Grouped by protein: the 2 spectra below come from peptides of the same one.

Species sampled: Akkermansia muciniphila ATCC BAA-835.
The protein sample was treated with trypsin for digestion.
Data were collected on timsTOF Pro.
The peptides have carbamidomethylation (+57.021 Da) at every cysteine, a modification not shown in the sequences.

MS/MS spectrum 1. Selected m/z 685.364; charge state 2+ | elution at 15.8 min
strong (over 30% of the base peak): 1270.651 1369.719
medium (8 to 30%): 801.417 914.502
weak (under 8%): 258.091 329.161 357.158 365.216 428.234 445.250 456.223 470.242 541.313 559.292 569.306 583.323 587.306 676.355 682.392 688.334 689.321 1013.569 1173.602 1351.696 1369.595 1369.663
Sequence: VPCVILENGNVR
Estimated probability: 0.99
Fragment assignments: y4 at 445.25, y5 +N at 559.29, y6 +E at 688.33, y7 +L at 801.42, y8 +I at 914.50, y9 +V at 1013.57, y10 +C at 1173.60, y10²⁺ at 587.31, y11 +P at 1270.65, b3 +VPC at 357.16, b4 +V at 456.22, b5 +I at 569.31, b6 +L at 682.39, a3 at 329.16, a5 at 541.31, precursor-H2O²⁺ at 676.36, precursor at 1369.72, int(PC) at 258.09, int(PCVI) at 470.24, int(PCVIL) at 583.32

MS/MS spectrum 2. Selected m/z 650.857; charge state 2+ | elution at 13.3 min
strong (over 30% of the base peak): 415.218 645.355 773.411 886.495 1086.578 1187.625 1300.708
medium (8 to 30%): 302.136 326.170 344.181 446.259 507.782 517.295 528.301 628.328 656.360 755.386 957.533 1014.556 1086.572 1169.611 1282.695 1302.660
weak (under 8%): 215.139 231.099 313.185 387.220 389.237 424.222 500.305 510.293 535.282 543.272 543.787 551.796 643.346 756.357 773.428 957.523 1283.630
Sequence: ITEALQQAGLEK
Estimated probability: 0.99
Fragment assignments: y3 +LEK at 389.24, y4 +G at 446.26, y5 +A at 517.30, y6 +Q at 645.36, y7 +Q at 773.41, y8 +L at 886.50, y9 +A at 957.53, y10 +E at 1086.58, y10²⁺ at 543.79, y11 +T at 1187.63, b2 +IT at 215.14, b3 +E at 344.18, b4 +A at 415.22, b5 +L at 528.30, b6 +Q at 656.36, y6-NH3 at 628.33, y10-NH3²⁺ at 535.28, y11-H2O at 1169.61, b3-H2O at 326.17, b5-H2O at 510.29, a4 at 387.22, a5 at 500.31, precursor at 1300.71, int(TE) at 231.10, int(TEA) at 302.14, int(ALQ) at 313.19

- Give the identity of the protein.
  Sulfatase (Amuc_0121, B2ULS2).

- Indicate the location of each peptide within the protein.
  VPCVILENGNVR (171-182), ITEALQQAGLEK (310-321).

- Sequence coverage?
  They cover 24 of 526 residues (5%).